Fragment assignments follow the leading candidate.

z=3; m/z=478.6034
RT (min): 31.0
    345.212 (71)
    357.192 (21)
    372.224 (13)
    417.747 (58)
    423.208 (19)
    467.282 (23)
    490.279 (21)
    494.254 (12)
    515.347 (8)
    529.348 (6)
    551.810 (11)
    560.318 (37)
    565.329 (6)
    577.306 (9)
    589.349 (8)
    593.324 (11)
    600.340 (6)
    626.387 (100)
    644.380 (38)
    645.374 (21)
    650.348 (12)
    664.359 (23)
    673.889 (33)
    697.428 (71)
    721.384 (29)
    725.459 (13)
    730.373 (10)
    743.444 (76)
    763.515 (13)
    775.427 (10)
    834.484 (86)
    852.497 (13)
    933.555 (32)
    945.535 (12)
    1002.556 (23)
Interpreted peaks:
345.212 y(3)
626.387 y(6)
697.428 y(7)
834.484 y(8)
417.747 y(8)++
933.555 y(9)
467.282 y(9)++
560.318 y(10)++
645.374 y(12)++
673.889 y(13)++
551.810 y(10)-NH3++
357.192 internal-GLW
494.254 internal-WVHA
Ranking:
#1 SGGLWVHAPIAPTK, 0.99
Calculated monoisotopic mass: 1432.7827 Da
Matched intensity: 60%
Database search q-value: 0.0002
Order not fixed by the main ion series: G3-L4, P9-A11, P12-K14

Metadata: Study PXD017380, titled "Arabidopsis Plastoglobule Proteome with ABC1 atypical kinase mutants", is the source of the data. Source species: Arabidopsis thaliana. Sample details: strain: Col-0; time: 2.5 weeks growth; medium: soil, 16 hour photoperiod. The protein sample was treated with trypsin for digestion. The measurements were made on Q Exactive.